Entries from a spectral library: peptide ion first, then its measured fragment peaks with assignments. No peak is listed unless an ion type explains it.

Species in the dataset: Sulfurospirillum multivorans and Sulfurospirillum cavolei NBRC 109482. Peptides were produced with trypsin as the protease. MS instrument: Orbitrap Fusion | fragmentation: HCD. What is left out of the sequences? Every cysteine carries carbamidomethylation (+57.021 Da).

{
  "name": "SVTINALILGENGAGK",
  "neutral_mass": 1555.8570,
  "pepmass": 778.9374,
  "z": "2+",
  "mass": [129.102, 147.113, 159.113, 187.108, 187.144, 197.128, 199.181, 201.123, 204.134, 215.139, 227.175, 270.145, 284.197, 288.155, 298.212, 299.171, 329.182, 332.193, 383.229, 400.219, 412.256, 446.236, 498.256, 568.310, 575.279, 586.320, 632.300, 681.394, 745.385, 858.469, 971.553, 1025.563, 1042.590, 1156.633, 1269.718, 1370.765],
  "relInt": [23, 14, 38, 37, 22, 8, 12, 8, 26, 17, 16, 52, 8, 49, 17, 22, 13, 14, 22, 12, 15, 25, 7, 20, 13, 14, 100, 12, 98, 80, 56, 24, 32, 62, 12, 10],
  "annotation": ["y1-H2O", "y1", "a2", "b2", "TI-CO internal", "TI-H2O internal", "LI-CO internal", "VT internal", "y2", "TI internal", "LI internal", "b3-H2O", "ILG internal", "b3", "ALI internal", "INA internal", "TIN internal", "y4", "b4-H2O", "TINA internal", "INAL internal", "y5", "b5-NH3", "b6-H2O", "y6", "b6", "y7", "b7-H2O", "y8", "y9", "y10", "y11-NH3", "y11", "y12", "y13", "y14"]
}
Chance of being right: 99%

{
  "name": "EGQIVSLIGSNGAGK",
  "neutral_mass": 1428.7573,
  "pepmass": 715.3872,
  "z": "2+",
  "mass": [129.066, 129.102, 130.086, 147.113, 169.061, 185.165, 186.087, 204.134, 213.160, 297.119, 299.171, 315.130, 332.193, 400.219, 410.204, 428.214, 446.236, 499.288, 509.272, 527.283, 533.268, 590.290, 703.374, 816.459, 903.491, 1002.559, 1115.644],
  "relInt": [6, 15, 6, 11, 6, 7, 12, 8, 5, 49, 5, 64, 9, 9, 17, 20, 9, 4, 7, 7, 12, 59, 41, 21, 100, 61, 18],
  "annotation": ["GA internal", "y1-H2O", "y1-NH3", "y1", "b2-H2O", "IV-CO internal", "GQ internal", "y2", "IV internal", "b3-H2O", "GQI internal", "b3", "y4", "y9-NH3++", "b4-H2O", "b4", "y5", "a5", "b5-H2O", "b5", "y6", "y7", "y8", "y9", "y10", "y11", "y12"]
}
Chance of being right: 99%

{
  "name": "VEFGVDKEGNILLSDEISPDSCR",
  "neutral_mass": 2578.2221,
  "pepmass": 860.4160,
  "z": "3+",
  "mass": [120.081, 175.119, 199.181, 201.123, 203.066, 227.176, 229.118, 245.077, 316.150, 317.634, 332.109, 335.150, 376.187, 419.193, 422.182, 433.208, 445.193, 532.277, 537.209, 538.257, 586.287, 594.799, 617.235, 634.262, 651.342, 704.267, 721.294, 834.379, 904.443, 945.411, 963.421, 1075.507, 1078.448, 1147.469, 1165.480, 1176.064, 1188.591, 1278.565, 1301.676, 1391.650, 1414.763],
  "relInt": [6, 6, 6, 22, 6, 7, 30, 5, 4, 7, 10, 4, 3, 4, 25, 6, 9, 5, 5, 9, 3, 15, 4, 62, 7, 3, 100, 46, 4, 5, 21, 23, 22, 4, 49, 4, 22, 21, 12, 5, 3],
  "annotation": ["imm(F)", "y1", "IL-CO internal", "a2", "SD internal", "IL internal", "b2", "DE internal", "LSD internal", "y5++", "SDE internal", "y2", "b3", "FGVD internal", "y3", "b4", "LSDE internal", "b5", "y4", "b10++", "b11-NH3++", "b11++", "y5-NH3", "y5", "b12++", "y6-NH3", "y6", "y7", "b8", "y8-H2O", "y8", "b10", "y9", "y10-H2O", "y10", "y21++", "b11", "y11", "b12", "y12", "b13"]
}
Chance of being right: 99%